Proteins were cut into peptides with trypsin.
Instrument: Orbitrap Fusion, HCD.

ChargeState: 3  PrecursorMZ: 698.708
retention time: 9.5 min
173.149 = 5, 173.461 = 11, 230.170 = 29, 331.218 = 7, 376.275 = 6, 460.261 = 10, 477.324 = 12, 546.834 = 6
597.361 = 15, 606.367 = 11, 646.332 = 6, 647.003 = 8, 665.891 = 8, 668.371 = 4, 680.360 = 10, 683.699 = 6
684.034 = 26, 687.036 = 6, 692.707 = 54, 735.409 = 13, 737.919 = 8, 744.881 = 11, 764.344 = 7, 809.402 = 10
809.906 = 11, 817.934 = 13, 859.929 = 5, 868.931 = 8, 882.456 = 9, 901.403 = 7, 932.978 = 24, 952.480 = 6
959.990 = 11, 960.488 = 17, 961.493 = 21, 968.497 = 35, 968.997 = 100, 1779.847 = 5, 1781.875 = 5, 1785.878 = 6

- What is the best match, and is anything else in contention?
  [+229.1629]-TEC[+57.0215]GSHTK[+229.1629]EETK[+229.1629]
Probability: 0.99

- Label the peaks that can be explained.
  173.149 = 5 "none", 173.461 = 11 "none", 230.170 = 29 "cleaved tag", 331.218 = 7 "b1", 376.275 = 6 "y1", 460.261 = 10 "b2", 477.324 = 12 "y2", 546.834 = 6 "y5^2"
597.361 = 15 "y6^2", 606.367 = 11 "y3", 646.332 = 6 "none", 647.003 = 8 "none", 665.891 = 8 "y7^2", 668.371 = 4 "none", 680.360 = 10 "b8^2", 683.699 = 6 "none"
684.034 = 26 "none", 687.036 = 6 "none", 692.707 = 54 "p-H2O^3", 735.409 = 13 "y4", 737.919 = 8 "y9^2", 744.881 = 11 "b9^2", 764.344 = 7 "b5", 809.402 = 10 "b10^2"
809.906 = 11 "b10^2 13C", 817.934 = 13 "y10^2", 859.929 = 5 "b11^2", 868.931 = 8 "none", 882.456 = 9 "y11^2", 901.403 = 7 "b6", 932.978 = 24 "none", 952.480 = 6 "none"
959.990 = 11 "none", 960.488 = 17 "none", 961.493 = 21 "none", 968.497 = 35 "none", 968.997 = 100 "none", 1779.847 = 5 "none", 1781.875 = 5 "none", 1785.878 = 6 "none"

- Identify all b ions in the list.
  b1, b2, b5, b6, b8, b9, b10 and b11.

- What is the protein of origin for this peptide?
  Inactive serine protease 54 (PRSS54, Q6PEW0), residues 203 to 214.